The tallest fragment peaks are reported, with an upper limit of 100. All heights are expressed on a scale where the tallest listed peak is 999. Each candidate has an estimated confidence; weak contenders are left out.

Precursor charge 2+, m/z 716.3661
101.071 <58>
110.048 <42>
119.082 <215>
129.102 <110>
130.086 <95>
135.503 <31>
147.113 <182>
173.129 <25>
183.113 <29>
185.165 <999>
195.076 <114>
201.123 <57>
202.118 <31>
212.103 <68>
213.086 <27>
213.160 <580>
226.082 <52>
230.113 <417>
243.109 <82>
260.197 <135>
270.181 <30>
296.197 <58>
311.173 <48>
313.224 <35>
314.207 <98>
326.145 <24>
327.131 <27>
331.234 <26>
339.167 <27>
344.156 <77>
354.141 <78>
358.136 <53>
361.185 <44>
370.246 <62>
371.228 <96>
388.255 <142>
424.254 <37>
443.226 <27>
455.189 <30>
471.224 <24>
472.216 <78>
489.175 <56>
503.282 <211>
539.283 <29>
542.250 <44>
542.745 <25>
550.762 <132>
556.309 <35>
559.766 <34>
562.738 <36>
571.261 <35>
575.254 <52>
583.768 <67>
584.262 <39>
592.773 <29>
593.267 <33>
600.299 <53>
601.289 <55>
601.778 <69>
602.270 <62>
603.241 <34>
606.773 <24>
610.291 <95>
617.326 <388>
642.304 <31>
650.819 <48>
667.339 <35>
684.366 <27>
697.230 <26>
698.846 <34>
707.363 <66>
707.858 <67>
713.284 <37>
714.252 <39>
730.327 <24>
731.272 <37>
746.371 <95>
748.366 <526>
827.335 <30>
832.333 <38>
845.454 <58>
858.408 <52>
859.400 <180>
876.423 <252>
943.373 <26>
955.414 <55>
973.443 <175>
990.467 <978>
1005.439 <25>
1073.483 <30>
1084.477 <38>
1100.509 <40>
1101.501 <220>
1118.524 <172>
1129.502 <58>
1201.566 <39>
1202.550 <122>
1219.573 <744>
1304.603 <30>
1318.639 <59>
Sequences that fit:
1. IVTQNQMNDQLK | 99%
Mods: none
Molecular formula: C59H102N18O21S
Calculated mass: 1430.7188 Da
Precursor error: -0.8 ppm
Share of listed intensity explained: 81%
Backbone bonds with an ion: 11 of 11
Protein match: Putative tetratricopeptide repeat domain protein (PBR_1916, D8DZ11)
Location: 71-82
Neutral mass: 1430.718 Da
Peak annotations: 101.07 -> imm Q | 129.10 -> y1-18 | 130.09 -> y1-17 | 147.11 -> y1 | 173.13 -> internal VT-28 | 183.11 -> internal VT-18 | 185.17 -> a2 | 201.12 -> internal VT | 202.12 -> internal TQ-28 | 212.10 -> internal TQ-18 | 213.16 -> b2 | 230.11 -> internal TQ | 243.11 -> internal QN | 260.20 -> y2 | 296.20 -> b3-18 | 314.21 -> b3 | 326.15 -> internal TQN-18 | 344.16 -> internal TQN | 358.14 -> internal NDQ | 370.25 -> y3-18 | 371.23 -> y3-17 | 388.26 -> y3 | 424.25 -> b4-18 | 443.23 -> internal VTQN | 472.22 -> internal TQNQ | 489.18 -> internal QMND | 503.28 -> y4 | 539.28 -> b5-17 | 550.76 -> y9-18^2+ | 556.31 -> b5 | 559.77 -> y9^2+ | 600.30 -> y5-17 | 601.29 -> y10-18^2+ | 601.78 -> y10-17^2+ | 610.29 -> y10^2+ | 617.33 -> y5 | 650.82 -> y11-18^2+ | 667.34 -> b6-17 | 684.37 -> b6 | 707.36 -> p-18^2+ | 707.86 -> p-17^2+ | 748.37 -> y6 | 858.41 -> y7-18 | 859.40 -> y7-17 | 876.42 -> y7 | 973.44 -> y8-17 | 990.47 -> y8 | 1100.51 -> y9-18 | 1101.50 -> y9-17 | 1118.52 -> y9 | 1201.57 -> y10-18 | 1202.55 -> y10-17 | 1219.57 -> y10 | 1318.64 -> y11

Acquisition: The sample analysed here came from Segatella baroniae B14. The sample: strain: B14; material: cells; medium: M2-B. Digested with trypsin. Instrument: Q Exactive HF (fragmentation by HCD).